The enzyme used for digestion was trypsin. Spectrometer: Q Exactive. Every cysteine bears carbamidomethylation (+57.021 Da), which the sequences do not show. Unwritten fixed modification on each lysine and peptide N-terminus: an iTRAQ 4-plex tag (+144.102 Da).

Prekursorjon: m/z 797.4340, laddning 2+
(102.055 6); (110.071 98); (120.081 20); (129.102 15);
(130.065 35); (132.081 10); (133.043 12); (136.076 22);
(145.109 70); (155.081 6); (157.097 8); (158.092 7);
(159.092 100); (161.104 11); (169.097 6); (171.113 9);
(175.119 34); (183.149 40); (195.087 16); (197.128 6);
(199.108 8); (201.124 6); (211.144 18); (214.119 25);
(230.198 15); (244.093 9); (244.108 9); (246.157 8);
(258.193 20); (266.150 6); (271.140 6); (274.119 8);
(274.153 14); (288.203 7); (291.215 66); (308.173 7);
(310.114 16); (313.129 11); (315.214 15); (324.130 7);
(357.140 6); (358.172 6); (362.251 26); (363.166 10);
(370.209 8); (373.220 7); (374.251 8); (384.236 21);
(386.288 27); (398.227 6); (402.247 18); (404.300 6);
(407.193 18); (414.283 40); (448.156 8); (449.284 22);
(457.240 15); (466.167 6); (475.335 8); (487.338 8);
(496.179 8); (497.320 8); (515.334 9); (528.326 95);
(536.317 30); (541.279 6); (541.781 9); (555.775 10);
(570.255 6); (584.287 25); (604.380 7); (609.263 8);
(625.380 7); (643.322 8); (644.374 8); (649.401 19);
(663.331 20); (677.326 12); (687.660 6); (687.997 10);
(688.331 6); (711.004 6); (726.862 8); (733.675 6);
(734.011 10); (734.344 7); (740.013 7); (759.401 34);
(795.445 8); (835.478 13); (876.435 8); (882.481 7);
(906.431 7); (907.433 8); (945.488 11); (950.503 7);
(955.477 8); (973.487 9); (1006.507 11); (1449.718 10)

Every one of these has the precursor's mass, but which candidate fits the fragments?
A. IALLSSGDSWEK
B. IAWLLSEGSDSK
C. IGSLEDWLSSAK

IGSLEDWLSSAK, labeled C. Match counts for b and y ions: 2 for A, 2 for B and 14 for C.

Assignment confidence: probable
Interpreted peaks:
| m/z | ion |
|---|---|
| 102.055 | E immonium |
| 145.109 | tag ion |
| 159.092 | W immonium |
| 230.198 | a1 |
| 258.193 | b1 |
| 291.215 | y1 |
| 315.214 | b2 |
| 362.251 | y2 |
| 374.251 | a3 |
| 384.236 | b3-H2O |
| 402.247 | b3 |
| 449.284 | y3 |
| 487.338 | a4 |
| 497.320 | b4-H2O |
| 515.334 | b4 |
| 536.317 | y4 |
| 644.374 | b5 |
| 649.401 | y5 |
| 759.401 | b6 |
| 835.478 | y6 |
| 945.488 | b7 |
| 950.503 | y7 |